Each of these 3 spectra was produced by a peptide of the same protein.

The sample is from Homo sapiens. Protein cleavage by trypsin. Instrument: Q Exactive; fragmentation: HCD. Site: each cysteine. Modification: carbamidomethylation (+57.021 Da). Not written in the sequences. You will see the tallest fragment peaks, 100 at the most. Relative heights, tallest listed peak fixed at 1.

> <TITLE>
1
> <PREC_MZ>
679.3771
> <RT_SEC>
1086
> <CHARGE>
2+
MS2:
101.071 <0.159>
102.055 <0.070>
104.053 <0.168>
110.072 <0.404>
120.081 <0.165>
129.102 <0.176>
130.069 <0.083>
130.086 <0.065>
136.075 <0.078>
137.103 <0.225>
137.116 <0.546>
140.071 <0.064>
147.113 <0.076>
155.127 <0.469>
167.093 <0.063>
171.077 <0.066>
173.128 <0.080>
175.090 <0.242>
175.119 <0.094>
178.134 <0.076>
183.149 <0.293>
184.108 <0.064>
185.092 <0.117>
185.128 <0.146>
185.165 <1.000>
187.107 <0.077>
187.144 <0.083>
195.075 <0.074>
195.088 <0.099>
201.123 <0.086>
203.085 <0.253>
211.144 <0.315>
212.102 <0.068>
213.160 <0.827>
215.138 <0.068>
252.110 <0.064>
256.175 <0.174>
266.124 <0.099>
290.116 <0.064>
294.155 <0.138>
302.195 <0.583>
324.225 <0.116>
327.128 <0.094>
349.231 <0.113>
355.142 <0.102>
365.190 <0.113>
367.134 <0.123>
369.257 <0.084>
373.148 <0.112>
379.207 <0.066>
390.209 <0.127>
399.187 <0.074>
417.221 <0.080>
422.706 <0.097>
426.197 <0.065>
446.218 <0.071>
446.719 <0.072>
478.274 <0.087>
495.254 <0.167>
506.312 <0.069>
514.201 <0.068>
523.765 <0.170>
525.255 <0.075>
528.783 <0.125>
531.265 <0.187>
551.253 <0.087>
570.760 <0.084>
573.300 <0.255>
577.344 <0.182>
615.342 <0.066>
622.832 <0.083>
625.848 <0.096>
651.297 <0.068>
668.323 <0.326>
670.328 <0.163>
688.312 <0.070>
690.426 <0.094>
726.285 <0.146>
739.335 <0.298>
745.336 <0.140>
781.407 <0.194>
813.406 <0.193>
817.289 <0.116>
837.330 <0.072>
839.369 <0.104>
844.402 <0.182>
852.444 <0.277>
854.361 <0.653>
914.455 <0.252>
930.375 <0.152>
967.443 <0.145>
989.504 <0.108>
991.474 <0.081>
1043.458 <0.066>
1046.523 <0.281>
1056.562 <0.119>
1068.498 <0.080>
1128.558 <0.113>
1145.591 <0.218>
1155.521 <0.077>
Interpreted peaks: [(155.127, "y1 +K[+8.0142]"), (302.195, "y2 +F"), (417.221, "y3 +D"), (531.265, "y4 +N"), (668.323, "y5 +H"), (781.407, "y6 +I"), (852.444, "y7 +A"), (989.504, "y8 +H"), (495.254, "y8++"), (1046.523, "y9 +G"), (523.765, "y9++"), (1145.591, "y10 +V"), (573.300, "y10++"), (622.832, "y11++ +V"), (213.160, "b2 +IV"), (506.312, "b5 +VGH"), (577.344, "b6 +A"), (690.426, "b7 +I"), (1056.562, "b10 +HND"), (528.783, "b10++"), (137.116, "y1-H2O"), (651.297, "y5-NH3"), (1128.558, "y10-NH3"), (185.165, "a2"), (167.093, "int. GH-CO"), (185.128, "int. AI"), (195.088, "int. GH"), (252.110, "int. HN"), (266.124, "int. GHA"), (294.155, "int. VGH"), (365.190, "int. IHN"), (367.134, "int. HND"), (379.207, "int. GHAI"), (514.201, "int. HNDF"), (110.072, "imm. H"), (120.081, "imm. F")]
Top hit: IVVGHAIHNDFK[+8.0142], probability 99%

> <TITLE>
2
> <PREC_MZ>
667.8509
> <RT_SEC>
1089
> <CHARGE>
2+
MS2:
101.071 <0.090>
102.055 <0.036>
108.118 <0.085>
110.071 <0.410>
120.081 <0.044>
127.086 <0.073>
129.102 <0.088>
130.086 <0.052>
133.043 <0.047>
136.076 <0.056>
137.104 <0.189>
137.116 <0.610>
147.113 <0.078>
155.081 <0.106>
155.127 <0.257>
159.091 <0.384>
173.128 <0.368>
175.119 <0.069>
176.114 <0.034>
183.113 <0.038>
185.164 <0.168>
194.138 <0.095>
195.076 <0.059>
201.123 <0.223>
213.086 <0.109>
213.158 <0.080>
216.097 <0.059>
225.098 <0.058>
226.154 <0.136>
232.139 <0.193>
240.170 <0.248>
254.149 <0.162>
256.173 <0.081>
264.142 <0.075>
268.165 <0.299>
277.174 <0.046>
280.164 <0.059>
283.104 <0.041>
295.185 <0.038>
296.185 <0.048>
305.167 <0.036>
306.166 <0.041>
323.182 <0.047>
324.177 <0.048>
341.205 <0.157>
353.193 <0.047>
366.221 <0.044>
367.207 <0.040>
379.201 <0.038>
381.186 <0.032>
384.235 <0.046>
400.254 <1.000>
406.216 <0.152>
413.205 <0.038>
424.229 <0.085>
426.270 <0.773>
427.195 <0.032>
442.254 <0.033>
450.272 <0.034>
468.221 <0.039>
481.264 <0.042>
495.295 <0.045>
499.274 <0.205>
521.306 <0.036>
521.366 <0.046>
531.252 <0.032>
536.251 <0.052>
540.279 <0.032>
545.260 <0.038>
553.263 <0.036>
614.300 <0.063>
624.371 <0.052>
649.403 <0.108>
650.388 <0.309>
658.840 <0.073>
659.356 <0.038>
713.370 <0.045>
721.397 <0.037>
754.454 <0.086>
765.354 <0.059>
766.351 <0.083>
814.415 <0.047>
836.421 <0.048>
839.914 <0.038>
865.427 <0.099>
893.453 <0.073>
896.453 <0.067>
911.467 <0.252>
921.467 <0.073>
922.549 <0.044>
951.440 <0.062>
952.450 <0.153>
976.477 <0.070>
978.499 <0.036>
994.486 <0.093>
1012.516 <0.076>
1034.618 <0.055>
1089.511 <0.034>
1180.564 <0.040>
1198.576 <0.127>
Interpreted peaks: [(155.127, "y1 +K[+8.0142]"), (341.205, "y2 +W"), (442.254, "y3 +T"), (499.274, "y4 +G"), (614.300, "y5 +D"), (713.370, "y6 +V"), (814.415, "y7 +T"), (911.467, "y8 +P"), (1012.516, "y9 +T"), (1198.576, "y11 +GE"), (194.138, "b2 +K[+8.0142]G"), (323.182, "b3 +E"), (424.229, "b4 +T"), (721.397, "b7 +PTV"), (836.421, "b8 +D"), (893.453, "b9 +G"), (994.486, "b10 +T"), (1180.564, "b11 +W"), (137.116, "y1-H2O"), (324.177, "y2-NH3"), (481.264, "y4-H2O"), (305.167, "b3-H2O"), (406.216, "b4-H2O"), (976.477, "b10-H2O"), (295.185, "a3"), (658.840, "prec-H2O++"), (413.205, "int. PTVD"), (102.055, "imm. E"), (159.091, "imm. W")]
Top hit: K[+8.0142]GETPTVDGTWK[+8.0142], probability 99%

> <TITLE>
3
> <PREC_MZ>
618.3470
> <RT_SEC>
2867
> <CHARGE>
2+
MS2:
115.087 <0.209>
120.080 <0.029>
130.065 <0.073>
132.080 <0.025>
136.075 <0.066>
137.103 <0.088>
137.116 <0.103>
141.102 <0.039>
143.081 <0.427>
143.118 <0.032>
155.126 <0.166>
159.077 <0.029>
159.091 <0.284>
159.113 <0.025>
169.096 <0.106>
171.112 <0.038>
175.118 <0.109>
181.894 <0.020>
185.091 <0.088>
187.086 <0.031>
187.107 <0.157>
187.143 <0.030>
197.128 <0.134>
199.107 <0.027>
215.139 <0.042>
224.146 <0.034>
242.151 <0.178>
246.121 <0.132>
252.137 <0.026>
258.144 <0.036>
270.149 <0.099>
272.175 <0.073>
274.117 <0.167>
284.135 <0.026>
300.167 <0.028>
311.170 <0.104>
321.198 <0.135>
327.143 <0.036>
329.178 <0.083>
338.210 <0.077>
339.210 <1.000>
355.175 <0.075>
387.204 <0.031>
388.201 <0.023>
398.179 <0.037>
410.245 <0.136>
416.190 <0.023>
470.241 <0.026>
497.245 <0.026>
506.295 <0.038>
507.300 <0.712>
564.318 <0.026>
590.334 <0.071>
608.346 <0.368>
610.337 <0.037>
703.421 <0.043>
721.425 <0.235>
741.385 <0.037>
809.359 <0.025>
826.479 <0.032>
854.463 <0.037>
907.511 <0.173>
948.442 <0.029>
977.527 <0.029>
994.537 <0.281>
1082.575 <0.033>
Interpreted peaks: [(155.126, "y1 +K[+8.0142]"), (339.210, "y3 +PS"), (410.245, "y4 +A"), (507.300, "y5 +P"), (608.346, "y6 +T"), (721.425, "y7 +L"), (907.511, "y8 +W"), (143.081, "b2 +AA"), (242.151, "b3 +V"), (329.178, "b4 +S"), (994.537, "b10"), (137.116, "y1-H2O"), (224.146, "y2-H2O"), (321.198, "y3-H2O"), (590.334, "y6-H2O"), (703.421, "y7-H2O"), (977.527, "y9-NH3"), (311.170, "b4-H2O"), (497.245, "b5-H2O"), (610.337, "b6-H2O"), (115.087, "a2"), (141.102, "int. PA-CO"), (143.118, "int. AV-CO"), (159.113, "int. VS-CO"), (169.096, "int. PA"), (171.112, "int. AV"), (185.091, "int. PS"), (187.107, "int. VS"), (187.143, "int. LT-CO"), (197.128, "int. LT-H2O"), (199.107, "int. TP"), (215.139, "int. LT"), (246.121, "int. SW-CO"), (258.144, "int. AVS"), (272.175, "int. WL-CO"), (274.117, "int. SW"), (300.167, "int. WL"), (387.204, "int. SWL"), (159.091, "imm. W")]
Top hit: AAVSWLTPAPSK[+8.0142], probability 99%

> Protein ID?
Interferon-stimulated 20 kDa exonuclease-like 2 (ISG20L2, Q9H9L3).

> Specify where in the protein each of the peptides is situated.
KGETPTVDGTWK (61-72), AAVSWLTPAPSK (96-107), IVVGHAIHNDFK (258-269).

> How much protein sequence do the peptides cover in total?
36 of the 353 residues, or 10%.